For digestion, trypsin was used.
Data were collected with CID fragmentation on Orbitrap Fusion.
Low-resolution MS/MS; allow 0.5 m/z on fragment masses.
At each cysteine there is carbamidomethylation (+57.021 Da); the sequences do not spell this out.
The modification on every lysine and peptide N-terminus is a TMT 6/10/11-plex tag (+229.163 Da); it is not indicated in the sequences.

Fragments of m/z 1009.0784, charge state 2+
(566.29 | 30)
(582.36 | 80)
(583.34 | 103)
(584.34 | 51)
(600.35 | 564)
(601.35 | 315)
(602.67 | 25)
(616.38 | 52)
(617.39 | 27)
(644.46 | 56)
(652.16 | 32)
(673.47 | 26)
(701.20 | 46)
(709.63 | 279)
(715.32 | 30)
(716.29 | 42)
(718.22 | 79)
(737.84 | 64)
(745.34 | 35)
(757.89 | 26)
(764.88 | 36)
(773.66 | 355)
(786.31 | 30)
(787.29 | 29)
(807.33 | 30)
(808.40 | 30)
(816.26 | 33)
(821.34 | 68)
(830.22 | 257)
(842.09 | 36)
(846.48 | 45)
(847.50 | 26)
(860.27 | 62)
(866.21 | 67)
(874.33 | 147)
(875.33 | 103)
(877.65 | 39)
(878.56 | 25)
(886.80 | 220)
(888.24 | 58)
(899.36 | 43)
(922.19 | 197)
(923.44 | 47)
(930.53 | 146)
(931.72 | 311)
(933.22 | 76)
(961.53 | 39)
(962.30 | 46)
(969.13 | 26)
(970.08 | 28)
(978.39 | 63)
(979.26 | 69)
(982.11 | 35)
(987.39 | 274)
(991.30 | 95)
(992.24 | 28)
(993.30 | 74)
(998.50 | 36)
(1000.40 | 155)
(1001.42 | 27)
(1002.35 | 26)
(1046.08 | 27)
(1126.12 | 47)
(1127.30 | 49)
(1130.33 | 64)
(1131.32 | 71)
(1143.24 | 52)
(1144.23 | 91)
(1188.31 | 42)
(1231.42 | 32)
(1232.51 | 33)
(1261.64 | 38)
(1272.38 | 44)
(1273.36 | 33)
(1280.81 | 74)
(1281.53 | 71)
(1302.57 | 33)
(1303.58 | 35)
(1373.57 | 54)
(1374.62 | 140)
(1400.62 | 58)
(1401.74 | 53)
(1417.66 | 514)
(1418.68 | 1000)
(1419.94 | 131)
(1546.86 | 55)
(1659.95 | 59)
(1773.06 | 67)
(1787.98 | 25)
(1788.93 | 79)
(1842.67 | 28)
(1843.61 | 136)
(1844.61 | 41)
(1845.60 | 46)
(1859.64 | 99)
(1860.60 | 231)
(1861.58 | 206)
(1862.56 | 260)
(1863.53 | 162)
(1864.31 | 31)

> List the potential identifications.
GKTEQQTADQLLAR - 0.99

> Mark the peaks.
600.35 (y5), 1417.66 (b9), 773.66 (b10^2), 709.63 (b9^2), 830.22 (b11^2), 922.19 (b13^2), 874.33 (b4), 583.34 (y5-17), 875.33 (b4 iso1), 582.36 (y5-18), 1400.62 (b9-17), 644.46 (b2), 1373.57 (y12), 1401.74 (b9-17 iso1), 616.38 (a2), 584.34 (y5-17 iso1), 846.48 (a4), 998.50 (y9-17), 745.34 (b3), 1302.57 (b8), 715.32 (y6), 786.31 (y7)

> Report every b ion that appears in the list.
b2, b3, b4, b8, b9, b10, b11 and b13.

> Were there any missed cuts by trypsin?
1 found, after K2.